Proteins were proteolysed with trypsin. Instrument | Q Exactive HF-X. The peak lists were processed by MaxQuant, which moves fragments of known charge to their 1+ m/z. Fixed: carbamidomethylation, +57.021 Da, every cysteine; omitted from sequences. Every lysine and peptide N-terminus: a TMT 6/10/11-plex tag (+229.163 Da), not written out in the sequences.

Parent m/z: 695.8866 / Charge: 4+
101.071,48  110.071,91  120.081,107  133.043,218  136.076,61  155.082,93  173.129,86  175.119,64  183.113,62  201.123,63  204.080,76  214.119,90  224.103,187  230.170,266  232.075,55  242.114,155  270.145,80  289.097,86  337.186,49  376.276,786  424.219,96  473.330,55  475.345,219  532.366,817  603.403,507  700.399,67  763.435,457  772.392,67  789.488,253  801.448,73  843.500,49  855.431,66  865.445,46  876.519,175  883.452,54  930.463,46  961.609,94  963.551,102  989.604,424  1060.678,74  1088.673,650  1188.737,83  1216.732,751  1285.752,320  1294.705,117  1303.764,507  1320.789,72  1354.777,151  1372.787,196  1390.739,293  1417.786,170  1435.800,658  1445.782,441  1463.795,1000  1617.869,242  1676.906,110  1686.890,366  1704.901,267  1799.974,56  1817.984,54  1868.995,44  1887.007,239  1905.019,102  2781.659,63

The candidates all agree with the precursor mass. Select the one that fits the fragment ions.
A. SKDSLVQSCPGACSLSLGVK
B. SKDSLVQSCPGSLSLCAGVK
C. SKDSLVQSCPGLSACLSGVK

Option B.

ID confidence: 99%
Fragment assignments:
* 101.071 = immonium Q
* 133.043 = immonium C(cam)
* 155.082 = int PG
* 173.129 = int SL-CO
* 183.113 = int SL-H2O
* 201.123 = int SL
* 204.080 = int CA-CO
* 224.103 = int PGS-H2O
* 230.170 = tag ion
* 232.075 = int CA
* 242.114 = int PGS
* 289.097 = int CAG
* 376.276 = y1
* 475.345 = y2
* 532.366 = y3
* 603.403 = y4
* 763.435 = y5
* 789.488 = b3
* 876.519 = b4
* 961.609 = a5
* 963.551 = y7
* 989.604 = b5
* 1060.678 = a6
* 1088.673 = b6
* 1188.737 = a7
* 1216.732 = b7
* 1285.752 = b8-H2O
* 1303.764 = b8
* 1435.800 = a9
* 1445.782 = b9-H2O
* 1463.795 = b9
* 1617.869 = b11
* 1676.906 = a12
* 1686.890 = b12-H2O
* 1704.901 = b12
* 1799.974 = b13-H2O
* 1817.984 = b13
* 1887.007 = b14-H2O
* 1905.019 = b14